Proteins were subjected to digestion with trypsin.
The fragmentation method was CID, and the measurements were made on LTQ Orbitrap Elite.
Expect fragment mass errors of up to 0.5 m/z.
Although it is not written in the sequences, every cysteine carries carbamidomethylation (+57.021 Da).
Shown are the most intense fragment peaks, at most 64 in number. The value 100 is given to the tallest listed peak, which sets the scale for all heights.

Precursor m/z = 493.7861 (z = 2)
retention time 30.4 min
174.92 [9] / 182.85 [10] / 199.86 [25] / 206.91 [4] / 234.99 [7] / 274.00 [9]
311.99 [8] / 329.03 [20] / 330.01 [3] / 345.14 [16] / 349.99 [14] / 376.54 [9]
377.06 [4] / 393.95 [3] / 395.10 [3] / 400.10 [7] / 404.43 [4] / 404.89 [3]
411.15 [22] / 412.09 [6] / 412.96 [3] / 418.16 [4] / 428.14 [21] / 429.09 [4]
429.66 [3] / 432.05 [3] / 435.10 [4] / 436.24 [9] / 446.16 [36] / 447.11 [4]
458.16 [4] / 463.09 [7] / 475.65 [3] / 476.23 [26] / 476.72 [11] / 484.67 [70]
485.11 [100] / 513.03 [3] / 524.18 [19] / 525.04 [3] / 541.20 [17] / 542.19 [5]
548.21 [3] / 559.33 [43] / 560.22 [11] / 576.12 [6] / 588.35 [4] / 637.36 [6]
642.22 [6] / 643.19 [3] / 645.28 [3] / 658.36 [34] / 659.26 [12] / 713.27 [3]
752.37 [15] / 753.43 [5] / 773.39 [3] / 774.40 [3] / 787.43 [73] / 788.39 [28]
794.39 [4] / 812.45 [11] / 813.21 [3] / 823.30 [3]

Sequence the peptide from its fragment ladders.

The precursor's neutral mass is 985.558 Da, given m/z 493.7861 and charge 2+.

y-ion ladder, read starting at the C-terminus, from H2O plus a proton (19.018):
y1 174.92: +155.90 = R
y2 274.00: +99.08 = V
y3 345.14: +71.14 = A
y4 446.16: +101.02 = T
y5 559.33: +113.17 = L/I
y6 658.36: +99.03 = V
y7 787.43: +129.07 = E
How far from the last y ion to MH+? 199.13 = a gap that fits A + K/Q (order open)

b series read N-terminus first; origin at a proton (1.007):
b ion 329.03: +328.02 = an unresolved gap
b ion 428.14: +99.11 = V
b ion 541.20: +113.06 = L/I
b ion 642.22: +101.02 = T
b ion 713.27: +71.05 = A
b ion 812.45: +99.18 = V
Between the last b ion and the whole peptide (MH+ - H2O): 156.10 = R

That gives [199.13 Da]EVLTAVR; these steps do not settle the rest. Mass does not tell L from I, so L stands for either.

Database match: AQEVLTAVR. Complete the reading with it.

AQ weighs 199.096, for the gap of 199.13.
Whole peptide: calculated 985.556 Da, measured 985.558.

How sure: firm, 99%
Fragment ions: 174.92 y1; 274.00 y2; 345.14 y3; 446.16 y4; 559.33 y5; 658.36 y6; 787.43 y7; 458.16 y8(2+); 329.03 b3; 428.14 b4; 541.20 b5; 642.22 b6; 713.27 b7; 812.45 b8; 311.99 b3-17; 411.15 b4-17; 524.18 b5-17; 794.39 b8-18; 400.10 a4; 485.11 precursor-18(2+); 412.09 b4-17 M+1; 447.11 y4 M+1; 525.04 b5-17 M+1; 560.22 y5 M+1; 643.19 b6 M+1; 659.26 y6 M+1; 788.39 y7 M+1